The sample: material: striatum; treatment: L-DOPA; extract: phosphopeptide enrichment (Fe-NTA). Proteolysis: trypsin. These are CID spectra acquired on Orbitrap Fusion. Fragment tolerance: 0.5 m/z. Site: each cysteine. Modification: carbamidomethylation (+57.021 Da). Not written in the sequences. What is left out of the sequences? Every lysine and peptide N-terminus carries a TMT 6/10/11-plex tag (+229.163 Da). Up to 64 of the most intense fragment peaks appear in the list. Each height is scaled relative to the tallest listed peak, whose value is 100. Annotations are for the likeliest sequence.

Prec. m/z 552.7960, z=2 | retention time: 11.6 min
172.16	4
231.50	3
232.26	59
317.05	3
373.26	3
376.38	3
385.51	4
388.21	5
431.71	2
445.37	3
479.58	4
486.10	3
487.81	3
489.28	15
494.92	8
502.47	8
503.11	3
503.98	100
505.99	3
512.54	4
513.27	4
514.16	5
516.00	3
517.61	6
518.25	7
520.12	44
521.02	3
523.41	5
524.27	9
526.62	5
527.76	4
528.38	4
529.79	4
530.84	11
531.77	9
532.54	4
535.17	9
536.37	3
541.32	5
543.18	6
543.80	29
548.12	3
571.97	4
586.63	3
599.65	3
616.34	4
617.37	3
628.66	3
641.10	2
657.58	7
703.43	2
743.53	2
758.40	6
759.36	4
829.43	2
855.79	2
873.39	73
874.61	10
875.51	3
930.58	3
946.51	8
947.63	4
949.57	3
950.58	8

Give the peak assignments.
232.26 → y2 +GR
616.34 → y6
388.21 → b2 +SA
489.28 → b3 +T
758.40 → b6 +PAT
873.39 → b7 +D
930.58 → b8 +G
543.80 → p-H2O 2+
759.36 → b6 isotope

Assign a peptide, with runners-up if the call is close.
#1 SATPATDGR (99%)

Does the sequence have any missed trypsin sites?
Missed cleavages: none.

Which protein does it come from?
CaM kinase-like vesicle-associated protein (Camkv, Q3UHL1), residues 436 to 444.

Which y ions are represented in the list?
y2 and y6.